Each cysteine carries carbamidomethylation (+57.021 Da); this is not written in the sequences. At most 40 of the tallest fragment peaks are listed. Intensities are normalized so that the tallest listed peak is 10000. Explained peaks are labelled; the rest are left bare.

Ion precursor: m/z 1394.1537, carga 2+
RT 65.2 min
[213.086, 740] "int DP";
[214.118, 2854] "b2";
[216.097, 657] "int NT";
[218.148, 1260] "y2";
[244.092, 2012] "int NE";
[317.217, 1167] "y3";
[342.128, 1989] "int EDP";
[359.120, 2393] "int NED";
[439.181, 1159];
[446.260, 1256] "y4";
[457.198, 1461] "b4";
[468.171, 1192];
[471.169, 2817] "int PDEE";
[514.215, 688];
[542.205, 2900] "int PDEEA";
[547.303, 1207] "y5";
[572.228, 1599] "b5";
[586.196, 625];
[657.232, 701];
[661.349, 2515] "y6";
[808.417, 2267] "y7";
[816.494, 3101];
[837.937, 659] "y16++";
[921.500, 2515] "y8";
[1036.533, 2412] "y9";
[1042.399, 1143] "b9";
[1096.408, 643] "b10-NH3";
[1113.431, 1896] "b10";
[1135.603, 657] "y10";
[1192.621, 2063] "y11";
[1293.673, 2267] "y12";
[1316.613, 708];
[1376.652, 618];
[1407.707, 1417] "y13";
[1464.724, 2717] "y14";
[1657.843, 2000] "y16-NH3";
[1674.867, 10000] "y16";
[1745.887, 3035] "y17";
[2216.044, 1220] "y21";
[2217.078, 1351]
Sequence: NVNEDPDEEAPLGNTGVDLFNTEVAK [0.99]
Chemical formula: C118H183N31O47; Precursor error: +1.6 ppm; Explained intensity: 86%; Stretches of unproven order: N1-V2, N3-E4, P6-E9, P11-L12, A25-K26

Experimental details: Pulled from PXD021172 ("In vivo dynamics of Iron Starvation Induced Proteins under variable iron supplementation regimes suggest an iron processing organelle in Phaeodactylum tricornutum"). Organism(s): Phaeodactylum tricornutum. Cleaved with trypsin. Mass spectrometer: Q Exactive Plus.